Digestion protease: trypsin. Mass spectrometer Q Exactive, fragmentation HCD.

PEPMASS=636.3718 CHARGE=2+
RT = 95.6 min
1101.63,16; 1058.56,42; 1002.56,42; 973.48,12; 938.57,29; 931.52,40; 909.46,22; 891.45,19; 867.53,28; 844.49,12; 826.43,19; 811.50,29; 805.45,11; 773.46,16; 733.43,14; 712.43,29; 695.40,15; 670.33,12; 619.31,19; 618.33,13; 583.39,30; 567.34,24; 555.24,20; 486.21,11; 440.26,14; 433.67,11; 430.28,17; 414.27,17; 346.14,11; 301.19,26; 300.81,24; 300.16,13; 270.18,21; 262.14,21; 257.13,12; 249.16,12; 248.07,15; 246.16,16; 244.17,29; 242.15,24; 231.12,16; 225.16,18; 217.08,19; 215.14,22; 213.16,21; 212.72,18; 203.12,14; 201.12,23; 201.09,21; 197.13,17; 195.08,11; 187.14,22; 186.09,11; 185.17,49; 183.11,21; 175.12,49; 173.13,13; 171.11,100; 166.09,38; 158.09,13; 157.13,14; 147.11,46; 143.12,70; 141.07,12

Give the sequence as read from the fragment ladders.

Precursor m/z 636.3718 at 2+ works out to 1270.729 Da neutral mass.

y series read C-terminus first; origin at water plus a proton (19.018):
y1 147.11: +128.09 = K
y2 244.17: +97.06 = P
y3 301.19: +57.02 = G
y4 414.27: +113.08 = L/I
y ion 773.46: +359.19 = a stretch that the mass alone does not identify
y ion 844.49: +71.03 = A
y ion 931.52: +87.03 = S
y ion 1002.56: +71.04 = A
y ion 1101.63: +99.07 = V
Subtracting the last y ion from MH+: 170.11 = possibly A + V, or G + L/I

b series, N-terminal residue first, counted from a proton (1.007):
b2 171.11: +170.10 = possibly A + V, or G + L/I
b3 270.18: +99.07 = V

These singly charged ions give only part of the sequence: <170.10>VASA<359.19>LGPK. I and L are not distinguished.

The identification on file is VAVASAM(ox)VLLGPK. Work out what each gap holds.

VA accounts for the 170.10 gap (calc. 170.106).
M(ox)VL accounts for the 359.19 gap (calc. 359.188).
Calculated mass 1270.732 Da; observed 1270.729 Da.

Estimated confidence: firm, 99%
Labelled peaks:
143.12  a2
147.11  y1
171.11  b2
242.15  internal-AVA
244.17  y2
270.18  b3
301.19  y3
414.27  y4
773.46  y7
844.49  y8
867.53  y9-CH4SO
931.52  y9
938.57  y10-CH4SO
1002.56  y10
1101.63  y11